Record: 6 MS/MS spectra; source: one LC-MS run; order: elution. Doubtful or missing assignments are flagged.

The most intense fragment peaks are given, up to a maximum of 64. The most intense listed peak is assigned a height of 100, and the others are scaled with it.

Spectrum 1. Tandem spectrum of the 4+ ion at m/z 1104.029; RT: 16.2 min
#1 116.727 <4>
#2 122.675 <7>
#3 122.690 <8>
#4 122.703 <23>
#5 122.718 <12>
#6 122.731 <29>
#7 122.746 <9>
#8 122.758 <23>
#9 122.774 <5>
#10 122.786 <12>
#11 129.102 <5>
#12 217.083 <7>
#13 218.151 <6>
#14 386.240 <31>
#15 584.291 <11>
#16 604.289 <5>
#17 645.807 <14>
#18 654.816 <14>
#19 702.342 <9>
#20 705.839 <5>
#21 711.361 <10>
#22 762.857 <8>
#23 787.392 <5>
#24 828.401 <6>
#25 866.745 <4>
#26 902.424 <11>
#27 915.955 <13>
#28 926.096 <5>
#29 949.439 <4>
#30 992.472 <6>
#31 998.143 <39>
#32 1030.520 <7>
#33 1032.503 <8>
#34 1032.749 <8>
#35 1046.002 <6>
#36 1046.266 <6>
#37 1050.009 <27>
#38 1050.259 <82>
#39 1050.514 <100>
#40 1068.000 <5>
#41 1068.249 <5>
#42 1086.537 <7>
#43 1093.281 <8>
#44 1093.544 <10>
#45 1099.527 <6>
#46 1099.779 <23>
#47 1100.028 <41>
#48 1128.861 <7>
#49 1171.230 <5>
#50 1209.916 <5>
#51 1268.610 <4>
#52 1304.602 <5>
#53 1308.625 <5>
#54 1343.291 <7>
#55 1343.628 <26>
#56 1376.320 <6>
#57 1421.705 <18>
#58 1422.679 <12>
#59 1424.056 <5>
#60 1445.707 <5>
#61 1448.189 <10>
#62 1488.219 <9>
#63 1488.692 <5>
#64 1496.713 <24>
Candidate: no peptide assigned

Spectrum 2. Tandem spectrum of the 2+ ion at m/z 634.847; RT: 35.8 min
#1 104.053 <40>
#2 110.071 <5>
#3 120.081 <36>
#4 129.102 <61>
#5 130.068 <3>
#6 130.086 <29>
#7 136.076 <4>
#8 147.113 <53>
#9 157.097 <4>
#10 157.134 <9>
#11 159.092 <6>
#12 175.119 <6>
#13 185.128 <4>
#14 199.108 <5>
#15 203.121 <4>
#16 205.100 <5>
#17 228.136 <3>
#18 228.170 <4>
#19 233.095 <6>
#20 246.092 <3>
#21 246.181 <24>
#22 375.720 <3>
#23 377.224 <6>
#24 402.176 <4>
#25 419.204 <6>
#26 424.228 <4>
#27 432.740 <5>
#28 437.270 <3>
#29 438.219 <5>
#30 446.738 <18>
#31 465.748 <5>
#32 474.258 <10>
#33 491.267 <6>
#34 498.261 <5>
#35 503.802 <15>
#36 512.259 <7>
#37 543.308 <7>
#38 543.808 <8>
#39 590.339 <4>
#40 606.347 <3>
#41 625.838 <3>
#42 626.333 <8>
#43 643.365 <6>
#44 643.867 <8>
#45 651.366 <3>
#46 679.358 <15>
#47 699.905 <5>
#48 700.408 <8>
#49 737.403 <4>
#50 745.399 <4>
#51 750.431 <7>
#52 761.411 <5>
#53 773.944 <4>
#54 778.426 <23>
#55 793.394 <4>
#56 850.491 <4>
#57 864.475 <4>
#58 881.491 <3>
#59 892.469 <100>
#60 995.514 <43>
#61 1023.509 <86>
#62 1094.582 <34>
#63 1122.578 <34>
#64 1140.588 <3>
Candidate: unknown

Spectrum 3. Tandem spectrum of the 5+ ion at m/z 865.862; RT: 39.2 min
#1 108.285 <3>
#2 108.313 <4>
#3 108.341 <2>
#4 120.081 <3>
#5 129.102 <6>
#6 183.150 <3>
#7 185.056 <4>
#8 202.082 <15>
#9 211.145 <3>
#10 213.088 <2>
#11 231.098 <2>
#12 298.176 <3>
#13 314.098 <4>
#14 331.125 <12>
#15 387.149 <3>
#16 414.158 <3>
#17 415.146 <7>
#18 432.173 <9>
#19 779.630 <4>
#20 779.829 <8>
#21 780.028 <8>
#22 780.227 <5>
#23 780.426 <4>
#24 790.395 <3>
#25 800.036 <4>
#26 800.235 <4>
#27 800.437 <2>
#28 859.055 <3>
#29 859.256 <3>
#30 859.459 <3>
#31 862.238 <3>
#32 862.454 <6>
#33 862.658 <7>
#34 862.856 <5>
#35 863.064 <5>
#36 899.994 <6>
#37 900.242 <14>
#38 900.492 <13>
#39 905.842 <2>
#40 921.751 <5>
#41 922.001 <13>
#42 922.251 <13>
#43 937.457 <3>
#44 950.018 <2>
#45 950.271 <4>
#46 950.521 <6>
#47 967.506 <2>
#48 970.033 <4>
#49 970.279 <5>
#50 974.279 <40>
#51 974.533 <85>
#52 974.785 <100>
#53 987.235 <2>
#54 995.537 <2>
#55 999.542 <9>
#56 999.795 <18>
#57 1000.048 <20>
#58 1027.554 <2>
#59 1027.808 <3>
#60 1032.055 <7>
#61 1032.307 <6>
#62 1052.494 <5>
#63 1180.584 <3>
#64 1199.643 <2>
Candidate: unknown

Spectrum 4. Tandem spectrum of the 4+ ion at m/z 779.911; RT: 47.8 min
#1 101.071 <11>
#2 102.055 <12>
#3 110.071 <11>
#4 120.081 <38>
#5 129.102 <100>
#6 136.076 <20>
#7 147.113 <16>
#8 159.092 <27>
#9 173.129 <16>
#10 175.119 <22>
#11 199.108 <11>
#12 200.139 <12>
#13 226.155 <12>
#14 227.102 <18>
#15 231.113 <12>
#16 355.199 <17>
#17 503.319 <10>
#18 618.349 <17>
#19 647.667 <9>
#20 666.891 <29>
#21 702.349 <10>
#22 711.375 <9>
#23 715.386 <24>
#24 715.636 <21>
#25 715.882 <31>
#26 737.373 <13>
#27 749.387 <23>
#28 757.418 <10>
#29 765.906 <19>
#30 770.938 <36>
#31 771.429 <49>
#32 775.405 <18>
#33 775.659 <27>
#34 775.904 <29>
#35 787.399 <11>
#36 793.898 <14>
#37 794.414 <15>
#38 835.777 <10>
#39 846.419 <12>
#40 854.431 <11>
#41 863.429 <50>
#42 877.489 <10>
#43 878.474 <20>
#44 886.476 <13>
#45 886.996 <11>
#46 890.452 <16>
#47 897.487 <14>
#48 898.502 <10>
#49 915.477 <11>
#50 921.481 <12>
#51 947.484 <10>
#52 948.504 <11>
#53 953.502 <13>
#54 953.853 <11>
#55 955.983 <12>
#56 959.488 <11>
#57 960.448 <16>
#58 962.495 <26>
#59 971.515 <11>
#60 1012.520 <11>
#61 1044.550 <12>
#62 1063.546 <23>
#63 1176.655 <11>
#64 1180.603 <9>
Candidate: no reliable match

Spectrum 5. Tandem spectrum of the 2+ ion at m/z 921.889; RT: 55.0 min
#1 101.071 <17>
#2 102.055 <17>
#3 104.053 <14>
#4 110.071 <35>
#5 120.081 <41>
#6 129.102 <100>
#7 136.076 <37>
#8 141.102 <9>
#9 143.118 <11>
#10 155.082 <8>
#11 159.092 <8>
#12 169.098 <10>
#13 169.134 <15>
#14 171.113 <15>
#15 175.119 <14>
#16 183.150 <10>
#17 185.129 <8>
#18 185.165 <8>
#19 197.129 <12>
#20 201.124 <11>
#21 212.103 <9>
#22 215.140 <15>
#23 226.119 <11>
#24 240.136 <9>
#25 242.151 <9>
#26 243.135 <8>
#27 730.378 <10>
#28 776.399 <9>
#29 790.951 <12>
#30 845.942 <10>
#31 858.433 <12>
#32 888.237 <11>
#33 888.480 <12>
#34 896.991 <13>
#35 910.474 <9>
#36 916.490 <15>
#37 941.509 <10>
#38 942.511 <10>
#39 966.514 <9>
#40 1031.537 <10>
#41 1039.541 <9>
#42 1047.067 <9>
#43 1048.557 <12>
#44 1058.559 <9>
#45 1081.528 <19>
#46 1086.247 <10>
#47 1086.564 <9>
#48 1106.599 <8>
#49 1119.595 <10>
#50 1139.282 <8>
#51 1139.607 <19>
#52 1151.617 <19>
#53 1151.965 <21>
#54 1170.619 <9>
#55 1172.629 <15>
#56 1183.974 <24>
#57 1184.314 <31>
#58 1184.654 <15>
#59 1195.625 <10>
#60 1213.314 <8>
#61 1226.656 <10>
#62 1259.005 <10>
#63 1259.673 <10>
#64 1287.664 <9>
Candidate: unassigned

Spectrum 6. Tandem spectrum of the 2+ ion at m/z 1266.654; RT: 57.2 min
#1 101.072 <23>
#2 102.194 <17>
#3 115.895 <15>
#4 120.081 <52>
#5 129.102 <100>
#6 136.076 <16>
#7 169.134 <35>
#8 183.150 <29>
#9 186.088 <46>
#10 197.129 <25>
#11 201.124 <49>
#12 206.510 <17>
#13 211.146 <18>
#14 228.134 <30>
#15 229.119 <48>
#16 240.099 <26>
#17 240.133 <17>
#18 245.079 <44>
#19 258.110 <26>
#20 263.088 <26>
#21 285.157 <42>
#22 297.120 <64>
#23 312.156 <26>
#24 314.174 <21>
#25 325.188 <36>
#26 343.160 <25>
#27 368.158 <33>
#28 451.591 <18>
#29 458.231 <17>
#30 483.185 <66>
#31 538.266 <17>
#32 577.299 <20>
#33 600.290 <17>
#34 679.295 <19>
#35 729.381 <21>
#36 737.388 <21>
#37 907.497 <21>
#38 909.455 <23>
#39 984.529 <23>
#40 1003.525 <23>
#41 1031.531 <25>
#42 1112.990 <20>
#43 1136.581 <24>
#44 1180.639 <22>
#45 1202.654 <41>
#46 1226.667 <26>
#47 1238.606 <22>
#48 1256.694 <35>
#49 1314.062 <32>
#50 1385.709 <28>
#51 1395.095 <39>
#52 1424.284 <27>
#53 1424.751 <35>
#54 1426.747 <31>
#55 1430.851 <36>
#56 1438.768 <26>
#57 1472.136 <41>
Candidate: unknown

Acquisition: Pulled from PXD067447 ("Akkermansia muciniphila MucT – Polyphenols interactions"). Sample source (organism): Akkermansia muciniphila ATCC BAA-835. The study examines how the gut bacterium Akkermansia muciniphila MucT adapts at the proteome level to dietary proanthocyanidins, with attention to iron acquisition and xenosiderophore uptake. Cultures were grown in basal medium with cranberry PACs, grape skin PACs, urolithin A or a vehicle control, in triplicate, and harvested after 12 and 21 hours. Conditions of this sample: strain: MucT (ATCC BAA-835); material: cells; medium: basal medium; treatment: vehicle control; time: 12 h. Cleavage enzyme: trypsin. Acquisition details: instrument Orbitrap Exploris 480, fragmentation HCD.